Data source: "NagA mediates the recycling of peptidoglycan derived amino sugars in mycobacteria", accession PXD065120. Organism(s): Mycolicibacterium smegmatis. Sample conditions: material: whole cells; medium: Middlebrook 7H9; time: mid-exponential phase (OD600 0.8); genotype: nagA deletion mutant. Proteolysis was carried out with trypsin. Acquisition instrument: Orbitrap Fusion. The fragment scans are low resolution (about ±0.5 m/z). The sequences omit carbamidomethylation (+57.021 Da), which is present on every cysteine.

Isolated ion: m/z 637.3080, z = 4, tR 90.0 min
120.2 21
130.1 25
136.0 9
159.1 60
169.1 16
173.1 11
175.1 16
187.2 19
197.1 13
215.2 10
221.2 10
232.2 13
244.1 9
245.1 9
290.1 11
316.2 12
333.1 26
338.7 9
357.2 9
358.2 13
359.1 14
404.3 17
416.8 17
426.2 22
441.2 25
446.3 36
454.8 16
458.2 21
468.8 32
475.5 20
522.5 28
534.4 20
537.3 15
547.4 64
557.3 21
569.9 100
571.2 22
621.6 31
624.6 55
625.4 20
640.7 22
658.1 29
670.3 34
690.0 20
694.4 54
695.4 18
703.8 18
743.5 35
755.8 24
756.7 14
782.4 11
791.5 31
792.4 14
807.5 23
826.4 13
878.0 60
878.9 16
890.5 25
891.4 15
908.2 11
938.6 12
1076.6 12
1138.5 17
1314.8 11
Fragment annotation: y1 = 175.1, y7 = 791.5, y8 = 938.6, b3 = 357.2, b4 = 458.2, b5 = 557.3, b6 = 670.3, b7 = 807.5, b7 2+ = 404.3, b8 2+ = 468.8, b9 2+ = 534.4, b10 = 1138.5, b10 2+ = 569.9, b11 3+ = 426.2, b4-NH3 = 441.2, imm. F = 120.2, imm. W = 159.1, y7 iso1 = 792.4
Leading candidate: RAETVLHEMAHM[+15.9949]WFGDLVTMR (low); or RAETVLHEMAHMWFGDLVTM[+15.9949]R (low)
From protein: Aminopeptidase N (MSMEI_4573, I7FI17)
Species: Mycolicibacterium smegmatis
Precursor neutral mass: 2545.203 Da